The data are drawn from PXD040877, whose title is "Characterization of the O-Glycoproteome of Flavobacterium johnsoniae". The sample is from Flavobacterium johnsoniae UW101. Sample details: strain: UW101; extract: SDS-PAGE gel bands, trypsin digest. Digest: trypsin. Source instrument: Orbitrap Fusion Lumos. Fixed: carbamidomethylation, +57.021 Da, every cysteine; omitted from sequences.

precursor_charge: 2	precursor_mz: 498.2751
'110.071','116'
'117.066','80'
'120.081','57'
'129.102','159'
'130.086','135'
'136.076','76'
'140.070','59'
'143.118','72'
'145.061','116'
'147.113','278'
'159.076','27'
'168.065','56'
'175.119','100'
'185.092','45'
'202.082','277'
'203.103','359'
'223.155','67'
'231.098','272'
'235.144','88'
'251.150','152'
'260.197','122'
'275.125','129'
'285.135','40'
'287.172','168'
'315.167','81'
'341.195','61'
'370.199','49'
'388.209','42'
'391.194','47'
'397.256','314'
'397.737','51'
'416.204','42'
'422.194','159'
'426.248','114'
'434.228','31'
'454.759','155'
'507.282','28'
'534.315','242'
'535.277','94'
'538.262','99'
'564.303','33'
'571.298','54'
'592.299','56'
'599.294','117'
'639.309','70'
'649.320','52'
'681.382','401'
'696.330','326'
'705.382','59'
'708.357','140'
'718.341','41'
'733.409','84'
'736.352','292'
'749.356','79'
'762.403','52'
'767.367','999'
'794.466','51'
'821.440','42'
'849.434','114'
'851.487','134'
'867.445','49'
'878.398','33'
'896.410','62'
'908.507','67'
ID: SGGLFHHIK (confident)
Mods: none | Elemental formula: C46H70N14O11 | Monoisotopic mass: 994.5348 Da | Cleavages seen: 8 of 8 | Protein match: Hypothetical lipoprotein (Fjoh_1918, A5FIL2) | Location: 150-158 | Measured neutral mass: 994.536 Da | Order taken from the database: none
Fragment matches:
'110.071','116' <immonium H>
'117.066','80' <a2>
'120.081','57' <immonium F>
'129.102','159' <y1-H2O>
'130.086','135' <y1-NH3>
'136.076','76' <?>
'140.070','59' <?>
'143.118','72' <?>
'145.061','116' <b2>
'147.113','278' <y1>
'159.076','27' <?>
'168.065','56' <?>
'175.119','100' <?>
'185.092','45' <?>
'202.082','277' <b3>
'203.103','359' <?>
'223.155','67' <int. HI-CO>
'231.098','272' <?>
'235.144','88' <?>
'251.150','152' <int. HI>
'260.197','122' <y2>
'275.125','129' <int. HH>
'285.135','40' <int. FH>
'287.172','168' <a4>
'315.167','81' <b4>
'341.195','61' <y5++>
'370.199','49' <?>
'388.209','42' <int. HHI>
'391.194','47' <?>
'397.256','314' <y3>
'397.737','51' <y6++>
'416.204','42' <?>
'422.194','159' <int. FHH>
'426.248','114' <y7++>
'434.228','31' <?>
'454.759','155' <y8++>
'507.282','28' <?>
'534.315','242' <y4>
'535.277','94' <int. LFHH>
'538.262','99' <?>
'564.303','33' <?>
'571.298','54' <a6>
'592.299','56' <?>
'599.294','117' <b6>
'639.309','70' <?>
'649.320','52' <?>
'681.382','401' <y5>
'696.330','326' <?>
'705.382','59' <?>
'708.357','140' <a7>
'718.341','41' <b7-H2O>
'733.409','84' <?>
'736.352','292' <b7>
'749.356','79' <?>
'762.403','52' <?>
'767.367','999' <?>
'794.466','51' <y6>
'821.440','42' <a8>
'849.434','114' <b8>
'851.487','134' <y7>
'867.445','49' <?>
'878.398','33' <?>
'896.410','62' <?>
'908.507','67' <y8>
Probably co-isolated: TEAGTFTDR/2 at m/z 499.23, with 175.119 y1, 231.098 b2, 391.194 y3, 538.262 y4, 639.309 y5, 696.330 y6, 767.367 y7, 896.410 y8